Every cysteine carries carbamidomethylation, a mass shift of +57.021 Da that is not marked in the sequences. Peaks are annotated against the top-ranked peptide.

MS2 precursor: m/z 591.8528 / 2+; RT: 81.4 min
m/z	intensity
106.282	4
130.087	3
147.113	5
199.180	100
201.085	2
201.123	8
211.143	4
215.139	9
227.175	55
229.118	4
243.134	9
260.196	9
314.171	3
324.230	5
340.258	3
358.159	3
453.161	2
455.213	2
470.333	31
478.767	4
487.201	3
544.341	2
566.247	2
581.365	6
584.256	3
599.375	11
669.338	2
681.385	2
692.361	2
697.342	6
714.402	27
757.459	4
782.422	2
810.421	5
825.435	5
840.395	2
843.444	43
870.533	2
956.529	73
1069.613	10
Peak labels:
147.113  y1 +K
260.196  y2 +L
470.333  y4 +PL
599.375  y5 +E
714.402  y6 +D
843.444  y7 +E
956.529  y8 +L
478.767  y8(2+)
1069.613  y9 +L
227.175  b2 +LL
340.258  b3 +L
810.421  b7
130.087  y1-NH3
581.365  y5-H2O
825.435  y7-H2O
199.180  a2
211.143  int. PL
215.139  int. LE-CO
243.134  int. LE
324.230  int. PLL
358.159  int. LED
455.213  int. DEPL
487.201  int. LEDE
Proposed peptide: LLLEDEPLLK
Confidence: almost certain, 99%
Next best: none close
Theoretical neutral mass: 1181.6907 Da; Precursor mass error: +0.3 ppm; Matched intensity: 89%; Cleavages seen: 9 of 9; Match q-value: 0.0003; Protein match: DJ-1/PfpI domain-containing protein (AXG93_1275s1420, A0A176VN50); Location: 82-91; Order not shown by the fragments: none

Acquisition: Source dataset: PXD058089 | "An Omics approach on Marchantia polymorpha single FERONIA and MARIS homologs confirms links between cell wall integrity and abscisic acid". Sample from Marchantia polymorpha. Experimental condition: run type: fraction series; material: thallus with rhizoids; pooled conditions: Tak-1, Tak-2, Mpfer-1, Mpmri-1; extract: strong cation exchange fractionation; fraction: SCX fraction 5. Proteins were proteolysed with trypsin. The instrument was Q Exactive Plus, and the fragmentation method was HCD.